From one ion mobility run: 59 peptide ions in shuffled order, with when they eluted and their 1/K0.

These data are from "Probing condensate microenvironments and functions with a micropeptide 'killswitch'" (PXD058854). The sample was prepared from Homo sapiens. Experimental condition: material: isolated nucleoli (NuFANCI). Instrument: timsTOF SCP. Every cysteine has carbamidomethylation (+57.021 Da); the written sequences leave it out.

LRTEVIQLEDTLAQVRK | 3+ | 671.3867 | 40.8 min | 0.936
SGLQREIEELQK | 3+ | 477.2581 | 29.0 min | 0.781
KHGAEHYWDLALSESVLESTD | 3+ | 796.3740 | 44.4 min | 0.923
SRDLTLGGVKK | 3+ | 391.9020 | 15.2 min | 0.711
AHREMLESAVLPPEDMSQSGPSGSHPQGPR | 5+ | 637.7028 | 29.6 min | 0.911
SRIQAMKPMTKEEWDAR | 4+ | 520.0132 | 22.1 min | 0.849
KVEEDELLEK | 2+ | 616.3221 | 19.9 min | 0.922
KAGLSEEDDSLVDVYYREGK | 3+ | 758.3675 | 33.1 min | 0.991
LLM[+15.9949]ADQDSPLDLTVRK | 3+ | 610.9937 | 36.8 min | 0.875
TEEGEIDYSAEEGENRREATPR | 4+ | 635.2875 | 17.8 min | 0.872
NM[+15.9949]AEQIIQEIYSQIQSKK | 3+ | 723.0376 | 55.7 min | 0.959
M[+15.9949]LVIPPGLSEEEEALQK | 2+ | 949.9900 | 44.8 min | 1.130
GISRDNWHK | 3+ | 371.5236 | 11.6 min | 0.670
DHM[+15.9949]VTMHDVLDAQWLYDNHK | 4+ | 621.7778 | 41.9 min | 0.894
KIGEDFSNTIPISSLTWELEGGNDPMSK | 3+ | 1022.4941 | 54.8 min | 1.044
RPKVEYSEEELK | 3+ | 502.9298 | 16.0 min | 0.815
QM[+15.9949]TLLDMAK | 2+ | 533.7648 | 31.8 min | 0.892
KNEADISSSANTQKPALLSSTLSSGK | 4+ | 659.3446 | 29.3 min | 0.946
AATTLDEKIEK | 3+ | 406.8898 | 16.4 min | 0.747
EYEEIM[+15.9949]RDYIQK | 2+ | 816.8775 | 33.3 min | 1.056
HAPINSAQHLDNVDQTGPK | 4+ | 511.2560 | 17.2 min | 0.800
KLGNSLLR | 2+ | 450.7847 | 19.1 min | 0.813
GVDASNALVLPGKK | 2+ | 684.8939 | 27.6 min | 1.022
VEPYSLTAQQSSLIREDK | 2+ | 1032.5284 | 32.5 min | 1.222
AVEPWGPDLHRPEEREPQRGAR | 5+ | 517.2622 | 21.7 min | 0.793
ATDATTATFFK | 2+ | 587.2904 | 30.1 min | 0.895
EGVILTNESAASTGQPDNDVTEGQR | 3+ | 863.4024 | 28.4 min | 0.989
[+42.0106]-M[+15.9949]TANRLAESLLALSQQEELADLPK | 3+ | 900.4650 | 61.2 min | 1.164
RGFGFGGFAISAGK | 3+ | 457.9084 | 40.5 min | 0.793
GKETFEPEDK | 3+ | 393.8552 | 13.0 min | 0.728
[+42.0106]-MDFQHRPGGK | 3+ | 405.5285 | 19.0 min | 0.684
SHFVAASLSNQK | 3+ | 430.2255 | 18.3 min | 0.754
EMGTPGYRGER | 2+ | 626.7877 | 13.3 min | 0.914
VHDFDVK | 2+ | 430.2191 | 14.7 min | 0.797
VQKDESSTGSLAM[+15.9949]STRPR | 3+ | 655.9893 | 15.7 min | 0.958
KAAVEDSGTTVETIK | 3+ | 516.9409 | 17.7 min | 0.759
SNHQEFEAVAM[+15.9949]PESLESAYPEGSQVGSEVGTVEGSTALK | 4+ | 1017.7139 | 42.1 min | 1.162
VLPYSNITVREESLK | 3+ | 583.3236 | 33.5 min | 0.858
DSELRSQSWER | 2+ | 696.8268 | 18.3 min | 0.969
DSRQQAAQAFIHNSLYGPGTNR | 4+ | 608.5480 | 34.8 min | 0.849
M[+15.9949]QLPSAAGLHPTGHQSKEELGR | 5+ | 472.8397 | 20.9 min | 0.820
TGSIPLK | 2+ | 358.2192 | 18.1 min | 0.711
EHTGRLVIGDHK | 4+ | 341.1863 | 12.4 min | 0.662
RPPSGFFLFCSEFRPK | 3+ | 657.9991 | 44.2 min | 0.937
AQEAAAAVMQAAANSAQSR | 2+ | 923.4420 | 32.9 min | 1.259
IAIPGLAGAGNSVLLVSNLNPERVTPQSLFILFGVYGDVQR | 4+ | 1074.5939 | 63.8 min | 1.289
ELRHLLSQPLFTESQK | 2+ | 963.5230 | 36.2 min | 1.158
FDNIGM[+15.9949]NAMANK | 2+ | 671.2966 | 21.9 min | 0.949
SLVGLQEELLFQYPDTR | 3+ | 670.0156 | 53.7 min | 0.946
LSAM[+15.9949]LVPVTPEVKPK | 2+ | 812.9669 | 34.2 min | 1.133
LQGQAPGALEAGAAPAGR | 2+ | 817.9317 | 23.6 min | 1.056
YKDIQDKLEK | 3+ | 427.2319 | 14.4 min | 0.740
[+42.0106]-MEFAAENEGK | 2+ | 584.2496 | 32.1 min | 0.932
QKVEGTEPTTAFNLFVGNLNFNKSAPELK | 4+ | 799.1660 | 52.0 min | 1.014
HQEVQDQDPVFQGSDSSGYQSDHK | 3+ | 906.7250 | 19.7 min | 0.958
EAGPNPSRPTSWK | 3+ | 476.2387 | 17.3 min | 0.784
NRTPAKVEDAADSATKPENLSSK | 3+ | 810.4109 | 16.8 min | 0.944
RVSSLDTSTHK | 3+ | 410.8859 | 11.0 min | 0.733
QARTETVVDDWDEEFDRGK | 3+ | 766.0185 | 35.3 min | 0.979